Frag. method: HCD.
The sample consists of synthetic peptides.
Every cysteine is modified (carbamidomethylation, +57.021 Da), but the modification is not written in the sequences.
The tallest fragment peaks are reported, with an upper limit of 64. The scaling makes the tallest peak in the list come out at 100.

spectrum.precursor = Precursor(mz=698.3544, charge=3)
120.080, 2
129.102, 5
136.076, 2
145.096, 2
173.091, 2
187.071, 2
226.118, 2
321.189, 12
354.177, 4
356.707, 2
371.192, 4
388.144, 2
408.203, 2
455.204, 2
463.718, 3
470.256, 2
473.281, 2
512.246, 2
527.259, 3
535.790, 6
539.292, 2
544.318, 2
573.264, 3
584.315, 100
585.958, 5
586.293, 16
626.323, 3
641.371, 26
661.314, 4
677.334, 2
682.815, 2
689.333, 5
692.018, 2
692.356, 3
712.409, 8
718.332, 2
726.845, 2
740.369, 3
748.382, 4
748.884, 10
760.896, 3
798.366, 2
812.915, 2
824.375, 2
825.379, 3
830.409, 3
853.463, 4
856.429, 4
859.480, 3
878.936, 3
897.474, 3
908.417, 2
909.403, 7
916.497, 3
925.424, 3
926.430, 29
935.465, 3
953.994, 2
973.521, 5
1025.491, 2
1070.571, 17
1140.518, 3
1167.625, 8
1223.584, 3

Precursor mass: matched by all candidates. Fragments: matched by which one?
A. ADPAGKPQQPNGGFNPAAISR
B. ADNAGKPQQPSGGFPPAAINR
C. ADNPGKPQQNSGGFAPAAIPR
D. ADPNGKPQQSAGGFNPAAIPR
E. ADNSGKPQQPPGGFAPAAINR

Choose E, ADNSGKPQQPPGGFAPAAINR. b and y ions matched to peaks: 2 for A, 7 for B, 2 for C, 5 for D and 24 for E.

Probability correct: 99%
Peak identities:
- 120.080: immonium F
- 187.071: b2
- 226.118: int(PQ)
- 321.189: y6++
- 354.177: int(PQQ)
- 356.707: y7++
- 388.144: b4
- 455.204: b9-NH3++
- 463.718: b9++
- 473.281: y4
- 512.246: b10++
- 527.259: int(PPGGFA)
- 535.790: y11++
- 544.318: y5
- 573.264: b6
- 584.315: y12++
- 641.371: y6
- 682.815: b14-NH3++
- 692.356: prec-H2O+++
- 712.409: y7
- 718.332: b15-NH3++
- 726.845: b15++
- 760.896: y15++
- 798.366: b8
- 853.463: y17++
- 859.480: y8
- 908.417: b9-H2O
- 909.403: b9-NH3
- 916.497: y9
- 926.430: b9
- 953.994: y19++
- 973.521: y10
- 1070.571: y11
- 1167.625: y12